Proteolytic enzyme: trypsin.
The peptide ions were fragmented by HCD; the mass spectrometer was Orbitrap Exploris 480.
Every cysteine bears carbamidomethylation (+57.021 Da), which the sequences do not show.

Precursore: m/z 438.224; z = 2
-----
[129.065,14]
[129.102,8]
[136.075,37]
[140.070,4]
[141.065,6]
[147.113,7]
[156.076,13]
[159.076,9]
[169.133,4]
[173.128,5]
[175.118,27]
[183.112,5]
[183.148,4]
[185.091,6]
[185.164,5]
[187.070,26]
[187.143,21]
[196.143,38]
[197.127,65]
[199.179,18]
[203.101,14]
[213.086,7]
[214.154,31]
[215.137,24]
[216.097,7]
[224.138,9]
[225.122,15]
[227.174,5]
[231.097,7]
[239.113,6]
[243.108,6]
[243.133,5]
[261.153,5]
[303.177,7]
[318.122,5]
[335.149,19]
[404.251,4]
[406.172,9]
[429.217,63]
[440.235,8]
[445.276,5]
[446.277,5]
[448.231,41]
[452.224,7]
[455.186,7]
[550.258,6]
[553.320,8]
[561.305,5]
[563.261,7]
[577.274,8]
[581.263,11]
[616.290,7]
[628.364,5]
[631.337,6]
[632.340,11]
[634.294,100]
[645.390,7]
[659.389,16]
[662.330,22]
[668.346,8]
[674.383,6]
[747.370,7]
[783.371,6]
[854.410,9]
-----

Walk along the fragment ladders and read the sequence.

The precursor's neutral mass is 874.433 Da, given m/z 438.224 and charge 2+.

Start at 19.018 (water plus a proton) and follow the y series from the C-terminus:
y1 175.118: +156.100 = R
y2 335.149: +160.031 = C(+57.02)
y3 448.231: +113.082 = L/I
y4 577.274: +129.043 = E
y5 634.294: +57.020 = G
Last y -> MH+ (whole peptide): 241.15 = tentatively L/I + Q, order unknown

Partial sequence: (241.15 Da)GELCR. Each L may be isoleucine.

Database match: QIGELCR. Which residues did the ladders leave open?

241.15: QI, 241.143 by calculation
Total: 874.433 Da calculated, 874.433 Da from the precursor.

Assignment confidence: 0.99
Annotated peaks: 175.118 y1, 335.149 y2, 448.231 y3, 577.274 y4, 634.294 y5, 318.122 y2-NH3, 616.290 y5-H2O, 224.138 b2-H2O, 225.122 b2-NH3, 214.154 a2, 429.217 prec-H2O^2